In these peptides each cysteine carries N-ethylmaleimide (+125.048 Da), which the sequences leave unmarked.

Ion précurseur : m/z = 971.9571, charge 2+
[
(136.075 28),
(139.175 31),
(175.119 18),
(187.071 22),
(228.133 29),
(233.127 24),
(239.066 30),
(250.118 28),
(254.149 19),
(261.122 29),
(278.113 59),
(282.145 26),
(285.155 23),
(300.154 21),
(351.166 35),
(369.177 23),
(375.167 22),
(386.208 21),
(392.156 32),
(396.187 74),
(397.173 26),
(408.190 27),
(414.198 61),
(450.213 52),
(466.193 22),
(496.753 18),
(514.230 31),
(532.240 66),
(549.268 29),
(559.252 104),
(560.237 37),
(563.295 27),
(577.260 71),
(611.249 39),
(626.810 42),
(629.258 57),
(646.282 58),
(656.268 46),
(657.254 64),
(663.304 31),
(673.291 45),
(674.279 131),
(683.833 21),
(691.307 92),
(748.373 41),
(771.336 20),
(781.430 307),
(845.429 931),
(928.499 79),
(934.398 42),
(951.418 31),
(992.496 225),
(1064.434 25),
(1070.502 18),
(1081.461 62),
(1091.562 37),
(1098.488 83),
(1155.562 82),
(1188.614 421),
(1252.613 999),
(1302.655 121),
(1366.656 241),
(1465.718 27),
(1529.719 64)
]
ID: EGLNYNPYFPGGAIGM[Oxidation]AR (prob. 99%)
Precursor error: -2.4 ppm; Intensity explained: 90%; Bond coverage: 12 of 17; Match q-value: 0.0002; Residues the ladder does not order: E1-G2, G11-A13, G15-A17
Peak labels:
- immonium Y, 136.08
- y1, 175.12
- b2, 187.07
- int. LN, 228.13
- int. PY-CO, 233.13
- int. NY-CO, 250.12
- int. PY, 261.12
- int. NY, 278.11
- b3-H2O, 282.15
- int. GLN, 285.16
- b3, 300.15
- int. YNP, 375.17
- int. NYN, 392.16
- b4-H2O, 396.19
- b4-NH3, 397.17
- int. PYF, 408.19
- b4, 414.20
- y4, 450.21
- y10++, 496.75
- a5, 549.27
- b5-H2O, 559.25
- b5-NH3, 560.24
- y5, 563.30
- b5, 577.26
- y12++, 626.81
- a6, 663.30
- b6-H2O, 673.29
- b6-NH3, 674.28
- y13++, 683.83
- b6, 691.31
- y8, 748.37
- b7-NH3, 771.34
- y9-CH4SO, 781.43
- y9, 845.43
- y10-CH4SO, 928.50
- b8-NH3, 934.40
- b8, 951.42
- y10, 992.50
- b9-NH3, 1081.46
- y11-CH4SO, 1091.56
- b9, 1098.49
- y11, 1155.56
- y12-CH4SO, 1188.61
- y12, 1252.61
- y13-CH4SO, 1302.66
- y13, 1366.66
- y14-CH4SO, 1465.72
- y14, 1529.72

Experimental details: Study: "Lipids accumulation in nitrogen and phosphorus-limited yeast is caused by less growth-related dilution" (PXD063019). Organisms in this study: Yarrowia lipolytica and Rhodotorula toruloides. Sample details: strain: IFO0880; material: cells; method: label-free data-dependent acquisition, Orbitrap Fusion Lumos. Proteins were proteolysed with trypsin. Fragmented using HCD.